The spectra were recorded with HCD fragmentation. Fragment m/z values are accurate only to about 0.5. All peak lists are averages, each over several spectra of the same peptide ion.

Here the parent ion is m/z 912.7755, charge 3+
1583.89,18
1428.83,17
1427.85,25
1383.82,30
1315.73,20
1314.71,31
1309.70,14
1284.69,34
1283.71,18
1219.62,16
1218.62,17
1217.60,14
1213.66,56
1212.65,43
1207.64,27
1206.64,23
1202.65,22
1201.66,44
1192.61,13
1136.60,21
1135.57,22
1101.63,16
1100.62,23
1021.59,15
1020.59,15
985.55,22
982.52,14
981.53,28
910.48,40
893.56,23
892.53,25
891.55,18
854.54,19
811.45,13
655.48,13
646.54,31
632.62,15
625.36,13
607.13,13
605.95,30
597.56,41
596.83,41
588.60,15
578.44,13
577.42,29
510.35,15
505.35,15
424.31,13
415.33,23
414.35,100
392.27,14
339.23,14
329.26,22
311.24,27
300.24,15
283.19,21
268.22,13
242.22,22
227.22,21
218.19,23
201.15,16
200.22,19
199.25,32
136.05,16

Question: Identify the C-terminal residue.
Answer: Lysine, symbol K.

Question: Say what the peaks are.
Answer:
414.35 y4+
1201.66 y10+
596.83 b12-H2O++
910.48 b9+
1314.71 y11+
646.54 b13-H2O++
605.95 b12++
577.42 y5+
981.53 b10+
311.24 a3+
892.53 b9-H2O+
1427.85 y12+
218.19 y2+
415.33 y4+ iso1
1100.62 y9+
1202.65 y10+ iso1
985.55 y8+
1315.73 y11+ iso1
854.54 y7+
1428.83 y12+ iso1
136.05 imm Y
1101.63 y9+ iso1
300.24 y3-NH3+
982.52 b10+ iso1
339.23 b3+
1309.70 b13+
811.45 b8+
1192.61 b12-H2O+
655.48 b13++
578.44 y5+ iso1

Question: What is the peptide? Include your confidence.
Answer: {"SNHPAC[+57.0215]SGVAQTVIITDMNYYPVAK": "near certain, 99%"}

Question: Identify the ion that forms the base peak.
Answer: m/z 414.35 = y4+; the last 4 residues (PVAK), charge 1+.

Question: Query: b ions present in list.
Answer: b3, b8, b9, b10, b12 and b13.

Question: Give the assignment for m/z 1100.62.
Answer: At m/z 1100.62 the ion is y9+, which denotes the last 9 residues (DMNYYPVAK), charge 1+.

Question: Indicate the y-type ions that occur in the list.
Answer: y2, y4, y5, y7, y8, y9, y10, y11 and y12.